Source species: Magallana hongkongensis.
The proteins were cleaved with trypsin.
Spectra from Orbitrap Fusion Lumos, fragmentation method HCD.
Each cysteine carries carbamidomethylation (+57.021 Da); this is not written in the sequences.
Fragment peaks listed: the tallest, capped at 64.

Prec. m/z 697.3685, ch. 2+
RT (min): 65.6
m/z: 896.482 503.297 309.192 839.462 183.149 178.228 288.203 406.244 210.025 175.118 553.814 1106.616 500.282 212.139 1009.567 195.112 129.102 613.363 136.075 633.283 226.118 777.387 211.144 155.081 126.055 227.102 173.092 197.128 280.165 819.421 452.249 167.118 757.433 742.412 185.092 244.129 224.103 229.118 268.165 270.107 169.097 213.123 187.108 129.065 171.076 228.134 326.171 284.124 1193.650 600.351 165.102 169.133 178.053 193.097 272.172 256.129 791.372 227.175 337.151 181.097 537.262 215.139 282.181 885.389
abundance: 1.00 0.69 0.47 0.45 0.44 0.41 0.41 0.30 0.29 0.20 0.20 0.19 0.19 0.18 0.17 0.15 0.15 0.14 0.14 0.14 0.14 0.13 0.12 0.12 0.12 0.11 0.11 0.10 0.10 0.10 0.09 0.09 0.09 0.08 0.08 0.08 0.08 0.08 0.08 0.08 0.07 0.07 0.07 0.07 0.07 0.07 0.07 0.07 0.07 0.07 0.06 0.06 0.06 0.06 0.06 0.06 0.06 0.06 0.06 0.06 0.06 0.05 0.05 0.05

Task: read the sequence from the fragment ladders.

The precursor ion at m/z 697.3685 carries charge 2+, so its neutral mass is 1392.722 Da.

In the y series, reading runs from the C-terminus and begins at water plus a proton (19.018):
y1 175.118: +156.100 = R
y2 288.203: +113.085 = L/I
y4 500.282: +212.079 = a gap consistent with D + P
y5 613.363: +113.081 = L/I
y6 742.412: +129.049 = E
y7 839.462: +97.050 = P
y8 896.482: +57.020 = G
y9 1009.567: +113.085 = L/I
y10 1106.616: +97.049 = P
y11 1193.650: +87.034 = S
MH+ minus the last y ion: 200.08 = a gap consistent with A + E

Result: [gap 200.08]SPLGPEL[gap 212.079]LR, incomplete where a mass is shown. L is written for L/I.

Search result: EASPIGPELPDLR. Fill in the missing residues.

EA accounts for the 200.08 gap (calc. 200.080).
PD accounts for the 212.079 gap (calc. 212.080).
Calculated mass 1392.725 Da; observed 1392.722 Da.

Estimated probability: 0.99
Peak labels:
m/z 173.09: a2
m/z 175.12: y1
m/z 256.13: internal-ASP
m/z 268.17: internal-PIG
m/z 270.11: b3-H2O
m/z 284.12: internal-GPE
m/z 288.20: y2
m/z 326.17: internal-LPD
m/z 500.28: y4
m/z 537.26: b6-H2O
m/z 553.81: y10++
m/z 613.36: y5
m/z 742.41: y6
m/z 839.46: y7
m/z 896.48: y8
m/z 1009.57: y9
m/z 1106.62: y10
m/z 1193.65: y11